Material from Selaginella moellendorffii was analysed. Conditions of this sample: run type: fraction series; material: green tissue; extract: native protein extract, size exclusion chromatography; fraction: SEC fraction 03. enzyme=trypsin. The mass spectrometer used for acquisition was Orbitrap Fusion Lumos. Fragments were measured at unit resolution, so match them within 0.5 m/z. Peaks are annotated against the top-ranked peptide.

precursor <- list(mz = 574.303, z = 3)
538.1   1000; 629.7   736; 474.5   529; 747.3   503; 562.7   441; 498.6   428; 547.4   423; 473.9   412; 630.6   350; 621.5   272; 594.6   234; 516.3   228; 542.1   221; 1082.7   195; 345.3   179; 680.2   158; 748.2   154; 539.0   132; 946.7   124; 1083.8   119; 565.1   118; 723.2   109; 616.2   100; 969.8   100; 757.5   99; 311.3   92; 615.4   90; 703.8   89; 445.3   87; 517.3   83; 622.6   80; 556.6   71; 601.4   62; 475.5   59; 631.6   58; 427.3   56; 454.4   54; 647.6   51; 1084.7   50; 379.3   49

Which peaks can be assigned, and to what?
345.3 -> y3, 474.5 -> y4, 621.5 -> y5, 311.3 -> y5^2, 946.7 -> y8, 473.9 -> y8^2, 538.1 -> y9^2, 594.6 -> y10^2, 703.8 -> y12^2, 747.3 -> y13^2, 498.6 -> y13^3, 647.6 -> b6, 445.3 -> b4-18, 516.3 -> b5-18, 757.5 -> b7-18, 379.3 -> b7-18^2, 1082.7 -> b10-18, 542.1 -> b10-18^2, 615.4 -> b11-18^2, 680.2 -> b12-18^2, 475.5 -> y4 isotope, 517.3 -> b5-18 isotope, 622.6 -> y5 isotope, 1083.8 -> b10-18 isotope

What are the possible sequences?
  EVSM[+15.9949]ALKPDLFEGLR [very high]

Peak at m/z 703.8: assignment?
Peak m/z 703.8 -> y12^2: the last 12 residues (MALKPDLFEGLR), charge 2+.

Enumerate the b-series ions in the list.
b6.

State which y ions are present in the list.
y3, y4, y5, y8, y9, y10, y12 and y13.